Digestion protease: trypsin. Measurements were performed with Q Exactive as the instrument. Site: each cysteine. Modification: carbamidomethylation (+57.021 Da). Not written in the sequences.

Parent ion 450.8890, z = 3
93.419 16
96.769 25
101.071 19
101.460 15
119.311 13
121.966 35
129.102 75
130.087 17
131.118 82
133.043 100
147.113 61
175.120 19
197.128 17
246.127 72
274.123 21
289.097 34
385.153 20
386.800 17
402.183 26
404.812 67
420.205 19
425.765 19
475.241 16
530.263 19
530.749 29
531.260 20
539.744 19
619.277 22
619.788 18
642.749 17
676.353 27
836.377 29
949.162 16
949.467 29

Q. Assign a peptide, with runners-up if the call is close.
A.
* LCQLCAGKGTDK (near certain)

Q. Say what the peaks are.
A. imm Q = 101.071, y1-H2O+ = 129.102, y1-NH3+ = 130.087, imm C(cam) = 133.043, y1+ = 147.113, a2+ = 246.127, b2+ = 274.123, b3-NH3+ = 385.153, b3+ = 402.183, y4+ = 420.205, y9++ = 475.241, y10-H2O++ = 530.263, y10-NH3++ = 530.749, y11++ = 619.277, y7+ = 676.353, y8+ = 836.377, y9+ = 949.467